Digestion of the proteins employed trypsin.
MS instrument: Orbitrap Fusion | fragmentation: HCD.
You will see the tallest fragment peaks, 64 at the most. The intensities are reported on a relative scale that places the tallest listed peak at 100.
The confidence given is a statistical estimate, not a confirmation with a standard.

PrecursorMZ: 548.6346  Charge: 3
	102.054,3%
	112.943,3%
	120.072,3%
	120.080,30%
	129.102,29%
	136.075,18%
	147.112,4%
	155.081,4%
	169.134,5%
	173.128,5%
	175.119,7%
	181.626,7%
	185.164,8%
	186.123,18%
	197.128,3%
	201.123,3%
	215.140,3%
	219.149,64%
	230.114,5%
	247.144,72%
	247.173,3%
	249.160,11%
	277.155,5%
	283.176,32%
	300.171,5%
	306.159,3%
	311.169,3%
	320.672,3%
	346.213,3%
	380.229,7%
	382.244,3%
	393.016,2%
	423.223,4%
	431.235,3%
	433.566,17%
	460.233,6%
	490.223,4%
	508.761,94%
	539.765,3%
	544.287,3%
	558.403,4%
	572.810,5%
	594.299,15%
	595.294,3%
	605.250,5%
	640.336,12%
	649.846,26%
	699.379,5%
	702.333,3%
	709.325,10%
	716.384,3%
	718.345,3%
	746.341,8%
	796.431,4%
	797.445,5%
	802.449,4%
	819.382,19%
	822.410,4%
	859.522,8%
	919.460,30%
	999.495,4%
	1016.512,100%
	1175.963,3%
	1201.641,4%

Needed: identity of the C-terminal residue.
The residue is arginine (R).

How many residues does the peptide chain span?
It contains 15 residues.

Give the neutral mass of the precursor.
1642.882 Da = 3 × (m/z − 1.00728).

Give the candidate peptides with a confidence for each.
  VFVPGKPPIDYQGAR - very strong, 99%

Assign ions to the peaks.
120.080 is Imm-F | 136.075 is Imm-Y | 155.081 is int PG | 169.134 is int VP-CO | 175.119 is y_1 | 186.123 is int GK | 197.128 is int VP | 219.149 is a_2 | 247.144 is b_2 | 283.176 is int PGK | 346.213 is b_3 | 380.229 is int PGKP | 382.244 is int VPGK | 423.223 is int PPID | 431.235 is y_4 | 433.566 is y_12^3 | 460.233 is y_8^2 | 508.761 is y_9^2 | 572.810 is y_10^2 | 594.299 is y_5 | 649.846 is y_12^2 | 699.379 is y_13^2 | 709.325 is y_6 | 822.410 is y_7 | 919.460 is y_8 | 999.495 is y_9-NH3 | 1016.512 is y_9 | 1201.641 is y_11